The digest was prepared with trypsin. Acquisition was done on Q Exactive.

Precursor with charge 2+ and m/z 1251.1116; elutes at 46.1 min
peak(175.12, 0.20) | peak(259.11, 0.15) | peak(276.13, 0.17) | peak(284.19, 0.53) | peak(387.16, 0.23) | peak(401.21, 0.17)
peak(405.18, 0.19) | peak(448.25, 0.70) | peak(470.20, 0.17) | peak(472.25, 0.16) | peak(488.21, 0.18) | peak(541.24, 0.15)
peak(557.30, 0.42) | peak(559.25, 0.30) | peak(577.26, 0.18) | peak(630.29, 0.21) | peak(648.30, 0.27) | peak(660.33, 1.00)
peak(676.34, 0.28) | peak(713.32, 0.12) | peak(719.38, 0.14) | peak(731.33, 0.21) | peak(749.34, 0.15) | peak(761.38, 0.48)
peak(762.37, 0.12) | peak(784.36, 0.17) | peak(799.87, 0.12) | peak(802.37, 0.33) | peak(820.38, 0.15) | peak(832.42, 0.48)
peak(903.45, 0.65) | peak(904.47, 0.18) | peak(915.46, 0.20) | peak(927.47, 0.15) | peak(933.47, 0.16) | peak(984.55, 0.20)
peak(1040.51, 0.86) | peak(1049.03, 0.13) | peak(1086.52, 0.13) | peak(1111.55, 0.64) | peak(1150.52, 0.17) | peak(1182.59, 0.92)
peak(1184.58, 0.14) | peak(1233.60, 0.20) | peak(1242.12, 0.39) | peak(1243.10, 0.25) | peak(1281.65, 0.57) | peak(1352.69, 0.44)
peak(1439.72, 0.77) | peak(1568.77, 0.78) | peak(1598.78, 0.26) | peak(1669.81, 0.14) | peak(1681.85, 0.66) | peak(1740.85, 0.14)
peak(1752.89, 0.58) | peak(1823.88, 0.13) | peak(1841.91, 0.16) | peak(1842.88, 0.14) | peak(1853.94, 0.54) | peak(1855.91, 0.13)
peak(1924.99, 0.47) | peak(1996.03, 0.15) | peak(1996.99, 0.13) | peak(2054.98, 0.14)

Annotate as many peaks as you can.
175.12 -> y1 +R, 448.25 -> y4 +ATT, 660.33 -> y6 +PD, 761.38 -> y7 +T, 832.42 -> y8 +A, 903.45 -> y9 +A, 1040.51 -> y10 +H, 1111.55 -> y11 +A, 1182.59 -> y12 +A, 1281.65 -> y13 +V, 1352.69 -> y14 +A, 1439.72 -> y15 +S, 1568.77 -> y16 +E, 1681.85 -> y17 +L, 1752.89 -> y18 +A, 1853.94 -> y19 +T, 927.47 -> y19^2+, 1924.99 -> y20 +A, 1996.03 -> y21 +A, 1049.03 -> y22^2+ +T, 405.18 -> b3 +EFQ, 577.26 -> b5 +TA, 648.30 -> b6 +A, 749.34 -> b7 +T, 820.38 -> b8 +A, 933.47 -> b9 +L, 1598.78 -> b16, 1669.81 -> b17 +A, 1740.85 -> b18 +A, 1841.91 -> b19 +T, 259.11 -> b2-H2O, 387.16 -> b3-H2O, 488.21 -> b4-H2O, 559.25 -> b5-H2O, 630.29 -> b6-H2O, 731.33 -> b7-H2O, 802.37 -> b8-H2O, 915.46 -> b9-H2O, 1823.88 -> b19-H2O, 1242.12 -> parent-H2O^2+, 276.13 -> internal FQ

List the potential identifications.
1) EFQTAATALESAVAAHAATPDATTR	confident, 99%

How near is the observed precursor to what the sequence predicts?
Against the calculated m/z of 1251.1170, the error is -4.3 ppm.

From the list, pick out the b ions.
b3, b5, b6, b7, b8, b9, b16, b17, b18 and b19.